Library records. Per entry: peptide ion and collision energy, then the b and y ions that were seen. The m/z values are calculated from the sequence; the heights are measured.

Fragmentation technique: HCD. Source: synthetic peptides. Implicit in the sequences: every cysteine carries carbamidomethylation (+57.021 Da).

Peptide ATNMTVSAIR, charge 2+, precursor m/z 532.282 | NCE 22
(173.092,26) b2|(175.119,9) y1|(287.135,32) b3|(288.203,6) y2|(359.240,11) y3|(389.218,2) y7^2|(418.175,16) b4|(446.272,38) y4|(496.763,12) y9^2|(519.223,13) b5|
(545.341,54) y5|(618.292,5) b6|(646.388,100) y6|(705.324,2) b7|(777.429,33) y7|(889.445,1) b9|(891.472,41) y8

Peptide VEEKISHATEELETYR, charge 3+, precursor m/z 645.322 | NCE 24
(229.118,50) b2|(447.738,50) b8^2|(498.261,25) b9^2|(562.783,25) b10^2|(568.273,50) y4|(627.304,75) b11^2|(681.357,25) y5|(810.399,25) y6|(853.423,100) y14^2|(917.945,25) y15^2|
(939.442,25) y7|(1040.490,50) y8

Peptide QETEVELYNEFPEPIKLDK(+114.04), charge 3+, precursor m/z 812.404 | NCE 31
(258.108,9) b2|(261.156,13) y1|(359.156,3) b3|(376.183,10) y2|(414.253,13) y6^2|(488.199,6) b4|(489.267,7) y3|(527.301,29) y8^2|(587.267,7) b5|(600.835,11) y9^2|
(617.362,22) y4|(716.310,14) b6|(730.446,3) y5|(803.909,3) y12^2|(827.499,75) y6|(829.394,21) b7|(924.973,1) y14^2|(956.541,8) y7|(992.457,9) b8|(1053.594,100) y8|
(1106.500,4) b9|(1200.662,11) y9|(1235.543,7) b10|(1329.705,2) y10|(1382.611,1) b11|(1443.748,3) y11

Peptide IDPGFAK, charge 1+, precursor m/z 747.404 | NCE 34
(147.113,3) y1|(218.150,9) y2|(229.118,1) b2|(365.218,8) y3|(383.193,3) b4|(422.240,7) y4|(519.293,100) y5|(530.261,3) b5|(601.298,3) b6|(634.320,3) y6

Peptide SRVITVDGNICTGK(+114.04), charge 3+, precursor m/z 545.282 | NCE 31
(244.140,4) b2|(261.156,52) y1|(279.174,9) b5^2|(290.131,6) y4^2|(318.177,73) y2|(328.708,4) b6^2|(343.209,8) b3|(386.222,5) b7^2|(414.732,3) b8^2|(419.225,57) y3|
(456.293,45) b4|(471.754,8) b9^2|(528.296,14) b10^2|(557.341,92) b5|(579.255,69) y4|(656.409,49) b6|(687.346,5) b13^2|(692.340,23) y5|(771.436,39) b7|(806.383,9) y6|
(828.457,33) b8|(863.404,13) y7|(942.500,100) b9|(978.431,16) y8|(1055.584,15) b10

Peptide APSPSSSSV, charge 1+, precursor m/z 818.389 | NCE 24
(169.097,3) b2|(256.129,2) b3|(353.182,2) b4|(440.214,9) b5|(527.246,13) b6|(563.267,100) y6|(614.278,22) b7|(650.299,28) y7|(701.310,18) b8|(747.352,12) y8

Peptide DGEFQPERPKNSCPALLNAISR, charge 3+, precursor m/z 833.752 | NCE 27
(173.056,4) b2|(175.119,2) y1|(302.098,26) b3|(375.235,1) y3|(446.272,2) y4|(449.167,12) b4|(477.790,10) y9^2|(557.805,2) y10^2|(560.315,6) y5|(577.225,7) b5|
(649.810,1) b11^2|(673.399,9) y6|(693.326,2) b12^2|(770.917,4) y14^2|(773.341,4) b13^2|(786.483,6) y7|(848.967,4) y15^2|(857.520,4) y8|(913.489,2) y16^2|(954.573,30) y9|
(959.422,4) b8|(962.015,100) y17^2|(970.470,4) b17^2|(1026.044,14) y18^2|(1099.579,9) y19^2|(1114.604,2) y10|(1184.569,2) b10|(1201.636,4) y11|(1315.679,1) y12|(1540.826,1) y14

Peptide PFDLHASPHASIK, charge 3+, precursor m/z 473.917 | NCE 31
(147.113,26) y1|(245.128,6) b2|(260.197,5) y2|(278.166,3) y5^2|(305.653,20) b5^2|(326.692,10) y6^2|(341.171,7) b6^2|(347.229,4) y3|(360.155,16) b3|(384.687,3) b7^2|
(418.266,8) y4|(433.214,2) b8^2|(474.257,100) y9^2|(501.743,9) b9^2|(530.799,8) y10^2|(537.262,3) b10^2|(555.325,7) y5|(580.778,6) b11^2|(588.312,14) y11^2|(610.298,2) b5|
(652.378,19) y6|(661.846,22) y12^2|(739.410,15) y7|(810.447,20) y8|(947.506,4) y9

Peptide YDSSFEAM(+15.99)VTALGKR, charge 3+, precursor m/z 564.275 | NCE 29
(175.119,10) y1|(279.098,60) b2|(323.206,3) y6^2|(360.235,16) y3|(366.130,5) b3|(446.258,3) y8^2|(453.162,2) b4|(473.319,14) y4|(481.776,19) y9^2|(544.357,21) y5|
(546.298,19) y10^2|(619.832,50) y11^2|(645.404,34) y6|(663.348,28) y12^2|(706.864,100) y13^2|(744.473,21) y7|(764.377,52) y14^2|(891.508,13) y8|(962.545,16) y9|(1091.588,8) y10|
(1238.656,3) y11

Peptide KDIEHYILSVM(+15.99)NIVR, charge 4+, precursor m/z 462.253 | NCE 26
(175.119,14) y1|(194.139,1) y3^2|(244.129,1) b2|(274.187,75) y2|(312.161,3) b5^2|(324.679,12) y5^2|(367.198,2) b9^3|(374.213,1) y6^2|(387.271,21) y3|(393.693,8) b6^2|
(449.232,9) b11^3|(450.235,14) b7^2|(486.256,2) b4|(487.247,1) b12^3|(501.314,100) y4|(506.777,23) b8^2|(550.293,65) b9^2|(599.827,39) b10^2|(623.315,6) b5|(648.350,16) y5|
(673.345,20) b11^2|(730.366,13) b12^2|(786.378,6) b6|(899.462,5) b7|(1012.546,3) b8|(1099.578,4) b9

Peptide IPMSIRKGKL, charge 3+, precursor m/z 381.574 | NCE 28
(132.102,2) y1|(211.144,1) b2|(260.197,1) y2|(317.218,1) y3|(401.269,9) y7^2|(445.313,2) y4|(466.789,32) y8^2|(506.310,6) b9^2|(515.315,100) y9^2|(601.414,2) y5|
(714.498,2) y6|(801.531,24) y7|(932.571,12) y8

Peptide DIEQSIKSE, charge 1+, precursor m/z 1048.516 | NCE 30
(148.060,5) y1|(229.118,29) b2|(358.161,45) b3|(363.187,100) y3|(476.271,25) y4|(486.219,40) b4|(563.304,25) y5|(573.251,83) b5|(686.336,11) b6|(691.362,17) y6|
(820.405,16) y7|(901.463,41) b8

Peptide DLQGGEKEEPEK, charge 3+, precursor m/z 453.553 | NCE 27
(147.113,11) y1|(187.108,1) y3^2|(229.118,23) b2|(276.155,3) y2|(357.177,3) b3|(373.208,21) y3|(380.198,3) y6^2|(473.230,7) y8^2|(501.741,100) y9^2|(502.251,49) y4|
(565.770,76) y10^2|(622.312,4) y11^2|(631.293,9) y5|(759.388,4) y6|(945.452,1) y8|(1002.474,3) y9

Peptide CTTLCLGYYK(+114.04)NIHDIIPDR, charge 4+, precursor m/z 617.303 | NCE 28
(175.119,15) y1|(262.086,18) b2|(363.133,4) b3|(387.199,45) y3|(433.230,12) y7^2|(476.217,10) b4|(489.772,5) y8^2|(499.932,15) y11^3|(500.283,22) y4|(546.793,10) y9^2|
(554.286,14) y12^3|(573.293,13) y13^3|(610.988,7) y14^3|(613.367,7) y5|(618.615,4) b14^3|(636.248,20) b5|(664.332,20) y15^3|(667.862,41) y10^2|(728.394,27) y6|(735.709,12) y17^3|
(749.394,70) y11^2|(769.391,5) y18^3|(806.354,7) b7|(830.926,35) y12^2|(859.436,100) y13^2|(865.453,12) y7|(915.979,18) y14^2|(978.537,5) y8|(995.994,16) y15^2|(1092.580,6) y9